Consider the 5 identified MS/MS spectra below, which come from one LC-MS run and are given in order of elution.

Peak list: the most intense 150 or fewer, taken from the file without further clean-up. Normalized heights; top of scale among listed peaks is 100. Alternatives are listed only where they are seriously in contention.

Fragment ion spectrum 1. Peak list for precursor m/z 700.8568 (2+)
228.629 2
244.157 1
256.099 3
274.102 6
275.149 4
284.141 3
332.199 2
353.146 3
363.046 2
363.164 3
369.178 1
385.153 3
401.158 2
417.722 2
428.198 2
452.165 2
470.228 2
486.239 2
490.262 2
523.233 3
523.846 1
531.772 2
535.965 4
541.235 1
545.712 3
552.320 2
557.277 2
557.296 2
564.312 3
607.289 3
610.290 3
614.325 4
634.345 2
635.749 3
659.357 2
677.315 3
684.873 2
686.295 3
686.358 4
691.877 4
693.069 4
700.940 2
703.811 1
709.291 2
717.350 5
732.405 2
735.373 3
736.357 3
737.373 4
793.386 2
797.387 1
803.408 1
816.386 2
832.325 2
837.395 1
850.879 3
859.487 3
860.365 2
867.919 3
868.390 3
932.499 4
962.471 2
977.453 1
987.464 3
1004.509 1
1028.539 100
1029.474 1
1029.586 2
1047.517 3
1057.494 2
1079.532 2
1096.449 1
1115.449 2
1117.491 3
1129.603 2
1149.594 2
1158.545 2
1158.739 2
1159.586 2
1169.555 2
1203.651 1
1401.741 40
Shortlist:
#1 DGTVPPVGESFPAK	90%
Formula: C63H97N15O21
Mass error: +0.5 ppm
Precursor neutral mass: 1399.699 Da
Residues the ladder does not order: D1-T3, G8-K14
Matched peaks: 274.102 -> b3, 417.722 -> y8++, 470.228 -> b5, 564.312 -> y11++, 634.345 -> y13-H2O++, 717.350 -> y7-H2O, 735.373 -> y7, 1028.539 -> y10

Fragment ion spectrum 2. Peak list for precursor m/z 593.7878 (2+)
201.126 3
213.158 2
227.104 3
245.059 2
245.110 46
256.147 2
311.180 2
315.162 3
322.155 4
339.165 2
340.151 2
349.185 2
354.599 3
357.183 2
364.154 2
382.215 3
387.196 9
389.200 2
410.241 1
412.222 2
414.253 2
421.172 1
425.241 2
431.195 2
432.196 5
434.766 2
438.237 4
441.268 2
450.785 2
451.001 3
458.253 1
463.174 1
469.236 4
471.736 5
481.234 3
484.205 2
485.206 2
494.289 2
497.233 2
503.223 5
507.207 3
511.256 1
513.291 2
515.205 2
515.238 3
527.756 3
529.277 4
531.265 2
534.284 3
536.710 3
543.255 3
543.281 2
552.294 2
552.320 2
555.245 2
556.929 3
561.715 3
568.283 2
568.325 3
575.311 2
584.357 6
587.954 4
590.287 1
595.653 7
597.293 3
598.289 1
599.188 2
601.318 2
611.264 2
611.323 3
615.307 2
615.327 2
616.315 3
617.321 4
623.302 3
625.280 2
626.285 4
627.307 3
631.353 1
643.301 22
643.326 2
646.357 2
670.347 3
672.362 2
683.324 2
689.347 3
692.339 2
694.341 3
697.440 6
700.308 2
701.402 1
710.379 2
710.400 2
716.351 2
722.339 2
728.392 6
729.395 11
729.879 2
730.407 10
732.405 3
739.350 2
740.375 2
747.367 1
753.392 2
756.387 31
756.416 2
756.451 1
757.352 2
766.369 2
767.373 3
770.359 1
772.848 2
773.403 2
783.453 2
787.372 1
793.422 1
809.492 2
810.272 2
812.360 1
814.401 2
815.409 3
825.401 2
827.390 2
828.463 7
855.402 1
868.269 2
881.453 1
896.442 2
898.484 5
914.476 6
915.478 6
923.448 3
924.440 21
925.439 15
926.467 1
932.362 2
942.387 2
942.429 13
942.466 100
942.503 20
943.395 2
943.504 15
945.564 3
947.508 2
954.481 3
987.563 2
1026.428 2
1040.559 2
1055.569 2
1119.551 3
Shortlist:
#1 KGDVQDLWPE	90%
Formula: C53H79N13O18
Mass error: -4.7 ppm
Precursor neutral mass: 1185.561 Da
Residues the ladder does not order: K1-D6, P9-E10
Matched peaks: 227.104 -> y2-H2O, 245.110 -> y2, 322.155 -> b6++, 431.195 -> y3, 471.736 -> b8++, 543.255 -> internal-QDLW, 615.307 -> a6, 643.301 -> b6, 728.392 -> a7, 756.387 -> b7, 914.476 -> a8, 915.478 -> a8 iso1, 942.466 -> b8

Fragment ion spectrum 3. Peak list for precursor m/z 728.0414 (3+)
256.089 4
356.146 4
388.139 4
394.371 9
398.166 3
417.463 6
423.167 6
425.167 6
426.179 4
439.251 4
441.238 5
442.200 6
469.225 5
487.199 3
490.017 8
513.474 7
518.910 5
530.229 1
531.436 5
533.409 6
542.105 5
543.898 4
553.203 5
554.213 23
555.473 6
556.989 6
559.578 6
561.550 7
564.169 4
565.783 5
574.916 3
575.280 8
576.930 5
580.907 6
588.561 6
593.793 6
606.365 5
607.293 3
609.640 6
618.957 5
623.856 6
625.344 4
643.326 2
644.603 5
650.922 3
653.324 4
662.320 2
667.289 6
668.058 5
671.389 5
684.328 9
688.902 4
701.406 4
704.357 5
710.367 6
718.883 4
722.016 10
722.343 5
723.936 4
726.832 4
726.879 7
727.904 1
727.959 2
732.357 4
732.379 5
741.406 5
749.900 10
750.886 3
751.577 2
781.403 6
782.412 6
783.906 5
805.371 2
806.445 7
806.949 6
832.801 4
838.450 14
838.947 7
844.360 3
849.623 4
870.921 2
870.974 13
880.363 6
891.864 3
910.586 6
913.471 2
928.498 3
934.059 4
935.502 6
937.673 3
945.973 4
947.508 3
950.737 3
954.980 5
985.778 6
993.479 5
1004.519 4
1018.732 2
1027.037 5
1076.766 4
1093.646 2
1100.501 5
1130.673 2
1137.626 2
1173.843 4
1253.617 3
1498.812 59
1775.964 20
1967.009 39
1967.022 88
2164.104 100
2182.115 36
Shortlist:
#1 QSPEEIPGGDFDRPAQLVVK	90%
Formula: C96H152N26O32
Mass error: -1.9 ppm
Precursor neutral mass: 2181.102 Da
Residues the ladder does not order: Q1-S2, P7-D12, R13-K20
Matched peaks: 356.146 -> internal-PEE, 425.167 -> b4-NH3, 442.200 -> b4, 554.213 -> b5-NH3, 667.289 -> b6-NH3, 684.328 -> b6, 741.406 -> y14-NH3++, 749.900 -> y14++, 806.445 -> y15++, 806.949 -> y15++ iso1, 870.974 -> y16++, 910.586 -> y8, 935.502 -> y17++, 1498.812 -> y14, 1967.022 -> y18, 2182.115 -> precursor

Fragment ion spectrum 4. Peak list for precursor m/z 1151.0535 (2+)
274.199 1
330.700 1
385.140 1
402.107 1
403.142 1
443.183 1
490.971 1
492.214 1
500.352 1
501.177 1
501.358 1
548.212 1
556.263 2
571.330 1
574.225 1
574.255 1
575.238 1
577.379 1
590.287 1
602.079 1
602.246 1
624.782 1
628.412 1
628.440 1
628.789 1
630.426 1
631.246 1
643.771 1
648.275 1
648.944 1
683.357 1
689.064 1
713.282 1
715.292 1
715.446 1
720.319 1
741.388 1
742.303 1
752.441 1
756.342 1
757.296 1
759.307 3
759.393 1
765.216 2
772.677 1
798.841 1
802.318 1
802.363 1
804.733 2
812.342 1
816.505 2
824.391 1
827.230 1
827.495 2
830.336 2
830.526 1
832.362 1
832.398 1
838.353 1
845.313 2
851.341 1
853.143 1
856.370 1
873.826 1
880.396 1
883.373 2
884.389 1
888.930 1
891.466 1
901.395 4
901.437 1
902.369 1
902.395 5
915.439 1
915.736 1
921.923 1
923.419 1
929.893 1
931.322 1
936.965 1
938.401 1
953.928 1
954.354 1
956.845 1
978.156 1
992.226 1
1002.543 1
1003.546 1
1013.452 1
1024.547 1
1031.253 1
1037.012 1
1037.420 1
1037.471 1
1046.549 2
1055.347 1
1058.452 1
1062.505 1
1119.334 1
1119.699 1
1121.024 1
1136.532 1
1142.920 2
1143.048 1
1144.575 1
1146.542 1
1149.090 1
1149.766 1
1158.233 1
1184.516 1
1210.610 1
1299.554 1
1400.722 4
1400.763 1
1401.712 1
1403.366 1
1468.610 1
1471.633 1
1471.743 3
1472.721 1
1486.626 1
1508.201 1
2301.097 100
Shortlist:
#1 VETEDGQAAPWDGETSGALLVR	90%
Formula: C98H153N27O37
Mass error: +0.2 ppm
Precursor neutral mass: 2300.092 Da
Residues the ladder does not order: V1-E2, T3-D5, P10-W11, G13-E14, G17-A18, L19-R22
Matched peaks: 500.352 -> y4, 574.225 -> b5, 628.412 -> y6, 631.246 -> b6, 715.446 -> y7, 759.307 -> b7, 812.342 -> b8-H2O, 816.505 -> y8, 830.336 -> b8, 883.373 -> b9-H2O, 901.395 -> b9, 1002.543 -> y10, 1003.546 -> y10 iso1, 1037.012 -> y20++, 1184.516 -> b11, 1299.554 -> b12, 1400.722 -> y13, 1468.610 -> b14-NH3, 1471.743 -> y14, 2301.097 -> precursor

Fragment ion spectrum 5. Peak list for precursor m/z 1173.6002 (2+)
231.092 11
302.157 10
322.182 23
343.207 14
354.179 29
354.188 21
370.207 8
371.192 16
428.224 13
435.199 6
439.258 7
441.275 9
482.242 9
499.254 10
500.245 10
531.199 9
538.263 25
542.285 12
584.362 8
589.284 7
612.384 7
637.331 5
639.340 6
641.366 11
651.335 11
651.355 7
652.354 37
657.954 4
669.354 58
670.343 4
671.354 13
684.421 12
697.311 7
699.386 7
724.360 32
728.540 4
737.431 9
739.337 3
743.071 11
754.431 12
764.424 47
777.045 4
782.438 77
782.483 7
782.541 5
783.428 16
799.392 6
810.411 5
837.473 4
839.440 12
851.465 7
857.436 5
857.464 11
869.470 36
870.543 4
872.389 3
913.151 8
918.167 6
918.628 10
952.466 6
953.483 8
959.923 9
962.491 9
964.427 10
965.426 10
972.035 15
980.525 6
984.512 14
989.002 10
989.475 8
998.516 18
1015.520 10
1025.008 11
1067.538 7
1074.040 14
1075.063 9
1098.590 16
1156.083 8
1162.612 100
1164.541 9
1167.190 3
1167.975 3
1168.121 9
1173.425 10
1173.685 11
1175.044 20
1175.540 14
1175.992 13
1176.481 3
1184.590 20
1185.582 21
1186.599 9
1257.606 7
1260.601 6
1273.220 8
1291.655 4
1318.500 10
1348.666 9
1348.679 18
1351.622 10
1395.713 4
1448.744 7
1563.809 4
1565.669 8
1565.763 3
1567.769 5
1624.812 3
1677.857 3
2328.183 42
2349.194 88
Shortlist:
#1 EAVAQGLISEGEPLDISSEVFR	98%
Formula: C102H164N26O37
Mass error: +4.6 ppm
Precursor neutral mass: 2345.186 Da
Residues the ladder does not order: E1-A4, G6-L7, P13-L14, D15-I16, S18-V20, F21-R22
Matched peaks: 322.182 -> y2, 370.207 -> internal-AVAQ, 371.192 -> b4, 439.258 -> internal-PLDI, 499.254 -> b5, 538.263 -> b6-H2O, 637.331 -> y5, 641.366 -> a7, 651.355 -> b7-H2O, 669.354 -> b7, 724.360 -> y6, 764.424 -> b8-H2O, 782.438 -> b8, 851.465 -> b9-H2O, 869.470 -> b9, 952.466 -> y8, 980.525 -> b10-H2O, 998.516 -> b10, 1015.520 -> y19-NH3++, 1162.612 -> y10, 1184.590 -> b12, 1291.655 -> y11, 1348.679 -> y12, 1677.857 -> y15

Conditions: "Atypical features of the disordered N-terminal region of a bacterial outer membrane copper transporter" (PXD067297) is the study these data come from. The sample derives from Caulobacter vibrioides NA1000. Experimental condition: strain: NA1000; medium: PYE. Digestion: trypsin. Data acquired on timsTOF Pro.